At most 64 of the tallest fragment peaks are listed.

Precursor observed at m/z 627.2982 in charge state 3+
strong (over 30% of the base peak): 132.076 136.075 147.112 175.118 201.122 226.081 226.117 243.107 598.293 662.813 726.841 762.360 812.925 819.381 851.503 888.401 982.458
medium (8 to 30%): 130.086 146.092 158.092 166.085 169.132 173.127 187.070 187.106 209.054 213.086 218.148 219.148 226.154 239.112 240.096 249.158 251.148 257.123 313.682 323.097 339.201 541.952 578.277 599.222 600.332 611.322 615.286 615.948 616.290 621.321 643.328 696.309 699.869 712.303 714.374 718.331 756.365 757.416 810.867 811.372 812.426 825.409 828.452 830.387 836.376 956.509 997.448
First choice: NQNAQEGRPEEAFFSR - 0.90
Modifications: none; Error: +6.3 ppm; Explained intensity: 34%; Backbone bonds with an ion: 8 of 15; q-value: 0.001; Source protein: Regulator of nonsense transcripts 2 (UPF2, A0A671Y960); Taxon: Sparus aurata; Measured neutral mass: 1878.873 Da; Stretches of unproven order: N1-Q2, G7-R8, P9-E10, E11-S15
What each peak is:
819.381 → y14^2
762.360 → y13^2
175.118 → y1
726.841 → y12^2
598.293 → y10^2
226.081 → b2-NH3
662.813 → y11^2
982.458 → y8
243.107 → b2
811.372 → y14-NH3^2 iso1
810.867 → y14-NH3^2
158.092 → y1-NH3
718.331 → y12-NH3^2
756.365 → y6

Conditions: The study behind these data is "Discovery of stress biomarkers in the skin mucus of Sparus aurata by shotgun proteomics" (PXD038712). Source species: Sparus aurata. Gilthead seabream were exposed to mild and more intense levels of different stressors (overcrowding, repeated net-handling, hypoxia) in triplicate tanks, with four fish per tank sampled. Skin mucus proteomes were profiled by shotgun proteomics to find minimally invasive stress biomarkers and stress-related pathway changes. Recorded for this sample: material: skin mucus; treatment: hypoxia. Protein digestion was performed with trypsin. Which instrument? Q Exactive.